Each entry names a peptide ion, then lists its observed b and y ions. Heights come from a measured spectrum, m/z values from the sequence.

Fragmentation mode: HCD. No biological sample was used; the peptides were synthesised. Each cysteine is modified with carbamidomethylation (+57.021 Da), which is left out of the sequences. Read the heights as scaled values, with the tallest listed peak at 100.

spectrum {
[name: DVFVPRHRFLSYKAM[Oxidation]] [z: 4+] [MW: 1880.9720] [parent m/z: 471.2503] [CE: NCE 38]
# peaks
166.0532 ... 97 "y1"
215.1026 ... 27 "b2"
237.0903 ... 37 "y2"
365.1853 ... 8 "y3"
442.2363 ... 1 "y10^3"
474.5872 ... 31 "y11^3"
507.6100 ... 28 "y12^3"
516.2708 ... 3 "y8^2"
528.2487 ... 4 "y4"
556.6328 ... 100 "y13^3"
589.6556 ... 2 "y14^3"
615.2807 ... 5 "y5"
634.3566 ... 3 "b10^2"
662.8508 ... 3 "y10^2"
711.3771 ... 12 "y11^2"
728.3647 ... 2 "y6"
}

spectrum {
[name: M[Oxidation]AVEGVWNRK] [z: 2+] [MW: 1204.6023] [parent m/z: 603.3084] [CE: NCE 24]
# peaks
147.1128 ... 5 "y1"
219.0798 ... 51 "b2"
303.2139 ... 4 "y2"
318.1482 ... 78 "b3"
380.2166 ... 2 "y6^2"
417.2568 ... 11 "y3"
444.7379 ... 3 "y7^2"
447.1908 ... 25 "b4"
494.2722 ... 31 "y8^2"
504.2122 ... 7 "b5"
529.7907 ... 6 "y9^2"
530.2557 ... 8 "b9^2"
702.4045 ... 10 "y5"
759.4260 ... 73 "y6"
789.3600 ... 2 "b7"
888.4686 ... 100 "y7"
903.4029 ... 1 "b8"
987.5370 ... 43 "y8"
1058.5741 ... 9 "y9"
1059.5040 ... 3 "b9"
}

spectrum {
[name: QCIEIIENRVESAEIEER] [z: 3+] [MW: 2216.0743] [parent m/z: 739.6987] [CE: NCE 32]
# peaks
175.1190 ... 19 "y1"
289.0965 ... 22 "b2"
304.1616 ... 29 "y2"
402.1806 ... 5 "b3"
433.2041 ... 3 "y3"
531.2231 ... 3 "b4"
546.2882 ... 10 "y4"
609.3097 ... 4 "y10^2"
644.3073 ... 1 "b5"
666.3311 ... 43 "y11^2"
675.3308 ... 4 "y5"
730.8524 ... 47 "y12^2"
746.3679 ... 4 "y6"
787.3945 ... 100 "y13^2"
833.4000 ... 14 "y7"
843.9365 ... 73 "y14^2"
908.4578 ... 87 "y15^2"
962.4425 ... 9 "y8"
964.9998 ... 66 "y16^2"
1045.0151 ... 12 "y17^2"
1061.5110 ... 7 "y9"
1384.6890 ... 2 "b11"
}

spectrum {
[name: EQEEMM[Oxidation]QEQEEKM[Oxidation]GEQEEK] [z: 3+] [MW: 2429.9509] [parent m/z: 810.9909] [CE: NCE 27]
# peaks
147.1128 ... 2 "y1"
258.1085 ... 19 "b2"
276.1554 ... 8 "y2"
387.1510 ... 6 "b3"
405.1980 ... 2 "y3"
497.7291 ... 10 "y8^2"
516.1936 ... 1 "b4"
533.2566 ... 6 "y4"
562.2504 ... 10 "y9^2"
626.7717 ... 11 "y10^2"
647.2341 ... 2 "b5"
690.8010 ... 23 "y11^2"
755.3223 ... 26 "y12^2"
794.2695 ... 1 "b6"
819.3516 ... 51 "y13^2"
866.3560 ... 9 "y7"
892.8693 ... 94 "y14^2"
958.3895 ... 100 "y15^2"
994.4510 ... 5 "y8"
1022.9108 ... 68 "y16^2"
1078.4087 ... 21 "b17^2"
1087.4321 ... 98 "y17^2"
1123.4935 ... 4 "y9"
1380.5947 ... 2 "y11"
}

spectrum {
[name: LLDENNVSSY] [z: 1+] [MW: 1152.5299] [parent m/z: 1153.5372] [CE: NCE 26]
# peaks
227.1754 ... 4 "b2"
342.2024 ... 5 "b3"
356.1452 ... 2 "y3"
471.2449 ... 5 "b4"
585.2878 ... 13 "b5"
683.2995 ... 7 "y6"
699.3308 ... 38 "b6"
798.3992 ... 100 "b7"
885.4312 ... 21 "b8"
972.4633 ... 13 "b9"
}

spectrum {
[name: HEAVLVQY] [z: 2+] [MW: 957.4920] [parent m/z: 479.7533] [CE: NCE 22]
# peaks
182.0812 ... 48 "y1"
267.1088 ... 3 "b2"
275.6528 ... 4 "b5^2"
310.1397 ... 29 "y2"
325.1870 ... 41 "b6^2"
338.1459 ... 2 "b3"
389.2163 ... 11 "b7^2"
409.2082 ... 4 "y3"
437.2143 ... 15 "b4"
522.2922 ... 3 "y4"
550.2984 ... 100 "b5"
621.3607 ... 7 "y5"
649.3668 ... 93 "b6"
777.4254 ... 47 "b7"
}

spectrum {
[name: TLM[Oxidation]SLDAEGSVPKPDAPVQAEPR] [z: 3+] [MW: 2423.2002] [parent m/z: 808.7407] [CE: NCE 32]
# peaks
175.1190 ... 7 "y1"
215.1390 ... 40 "b2"
272.1717 ... 55 "y2"
362.1744 ... 17 "b3"
398.7192 ... 4 "y7^2"
401.2143 ... 4 "y3"
434.2378 ... 3 "y8^2"
449.2065 ... 8 "b4"
472.2514 ... 8 "y4"
540.2776 ... 24 "y10^2"
562.2905 ... 2 "b5"
600.3100 ... 9 "y5"
604.3251 ... 7 "y11^2"
652.8515 ... 40 "y12^2"
677.3174 ... 4 "b6"
699.3784 ... 4 "y6"
702.3857 ... 8 "y13^2"
745.9017 ... 3 "y14^2"
774.4125 ... 24 "y15^2"
796.4312 ... 29 "y7"
838.9338 ... 15 "y16^2"
867.4683 ... 54 "y8"
874.4523 ... 23 "y17^2"
931.9658 ... 37 "y18^2"
982.4952 ... 7 "y9"
988.5078 ... 15 "y19^2"
1032.0238 ... 30 "y20^2"
1079.5480 ... 100 "y10"
1105.5415 ... 14 "y21^2"
1207.6429 ... 7 "y11"
1304.6957 ... 94 "y12"
1403.7642 ... 4 "y13"
1490.7961 ... 2 "y14"
1547.8176 ... 4 "y15"
1676.8602 ... 1 "y16"
}